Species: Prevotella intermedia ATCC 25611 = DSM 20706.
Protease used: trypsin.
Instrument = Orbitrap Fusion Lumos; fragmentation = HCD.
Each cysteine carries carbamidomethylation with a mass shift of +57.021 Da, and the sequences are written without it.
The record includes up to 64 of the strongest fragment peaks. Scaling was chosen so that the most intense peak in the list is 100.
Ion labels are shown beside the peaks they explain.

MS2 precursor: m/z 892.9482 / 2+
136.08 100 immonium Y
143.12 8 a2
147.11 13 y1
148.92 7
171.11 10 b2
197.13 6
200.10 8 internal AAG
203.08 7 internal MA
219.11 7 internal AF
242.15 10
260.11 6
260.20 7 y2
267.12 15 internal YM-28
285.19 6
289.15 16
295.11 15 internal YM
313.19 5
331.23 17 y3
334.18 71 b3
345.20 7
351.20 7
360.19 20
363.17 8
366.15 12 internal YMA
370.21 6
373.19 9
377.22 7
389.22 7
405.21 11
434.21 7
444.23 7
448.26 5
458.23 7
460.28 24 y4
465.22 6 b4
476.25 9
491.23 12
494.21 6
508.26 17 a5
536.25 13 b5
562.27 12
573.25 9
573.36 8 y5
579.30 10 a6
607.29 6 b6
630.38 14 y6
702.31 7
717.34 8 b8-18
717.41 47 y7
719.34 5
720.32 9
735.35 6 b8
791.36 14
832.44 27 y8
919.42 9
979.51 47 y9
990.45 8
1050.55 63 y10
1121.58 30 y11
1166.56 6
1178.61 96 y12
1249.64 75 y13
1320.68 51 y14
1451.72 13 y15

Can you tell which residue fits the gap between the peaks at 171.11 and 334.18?
The gap equals 163.07 and corresponds to tyrosine (Y), which has a residue mass of 163.06.

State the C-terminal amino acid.
Lysine, i.e. K.

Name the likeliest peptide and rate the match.
- GLYMAAGAAFDSGIEAIK	high

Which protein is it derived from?
TPR domain protein (CUB97_02315, A0A0S3UIL2), residues 97 to 114 (not unique: other genes encoding it, 10).

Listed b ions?
b2, b3, b4, b5, b6 and b8.

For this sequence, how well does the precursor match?
Against the calculated m/z of 892.9480, the error is +0.2 ppm.